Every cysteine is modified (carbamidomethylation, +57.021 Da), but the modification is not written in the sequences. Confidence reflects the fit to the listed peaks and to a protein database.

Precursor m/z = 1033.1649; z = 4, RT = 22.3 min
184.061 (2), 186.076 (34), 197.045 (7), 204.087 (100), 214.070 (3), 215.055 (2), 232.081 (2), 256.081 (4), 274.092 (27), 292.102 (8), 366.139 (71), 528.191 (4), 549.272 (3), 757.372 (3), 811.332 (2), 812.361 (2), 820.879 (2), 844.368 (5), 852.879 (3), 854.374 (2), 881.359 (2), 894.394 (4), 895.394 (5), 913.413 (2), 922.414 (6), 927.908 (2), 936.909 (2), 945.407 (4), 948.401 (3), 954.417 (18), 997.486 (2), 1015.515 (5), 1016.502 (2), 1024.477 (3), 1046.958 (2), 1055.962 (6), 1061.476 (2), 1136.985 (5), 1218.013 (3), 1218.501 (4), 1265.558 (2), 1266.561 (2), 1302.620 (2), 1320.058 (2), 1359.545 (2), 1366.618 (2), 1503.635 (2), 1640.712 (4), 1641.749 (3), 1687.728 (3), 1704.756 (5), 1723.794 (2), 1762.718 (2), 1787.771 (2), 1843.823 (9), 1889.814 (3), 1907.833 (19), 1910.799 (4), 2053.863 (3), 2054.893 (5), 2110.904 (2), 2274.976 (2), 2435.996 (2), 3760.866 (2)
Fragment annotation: oxonium HexNAc-H2O at 186.076, oxonium HexNAc at 204.087, oxonium NeuAc-H2O at 274.092, oxonium NeuAc at 292.102, oxonium HexHexNAc at 366.139, oxonium Hex2HexNAc at 528.191, y4 at 549.272, b7 at 757.372, y6 at 811.332, Y0^2 at 852.879, y7 at 948.401, Y1^2 at 954.417, y8-CH4SO at 997.486, Y2^2 at 1055.962, y8 at 1061.476, Y3^2 at 1136.985, Y4^2 at 1218.013, y10 at 1265.558, y10 iso1 at 1266.561, y11-CH4SO at 1302.620, y11 at 1366.618, Y0 at 1704.756, Y1 at 1907.833, Y1+Fuc at 2053.863, Y2 at 2110.904
Proposed peptide: SN[Glycan:HexNAc5Hex6Fuc1NeuAc1]HTGFLHM[Oxidation]DCEIK (confidence 90%)
PTMs: an N-glycan of composition HexNAc5Hex6Fuc1NeuAc1 on N2 and oxidation on M9 | Calculated mass: 4128.6067 Da | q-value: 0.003 | Source protein: Inactive rhomboid protein 2 (RHBDF2, Q6PJF5) | Protein positions: 583-596

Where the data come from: The sample is from Homo sapiens. The proteins underwent trypsin digestion. MS instrument: Q Exactive | fragmentation: HCD.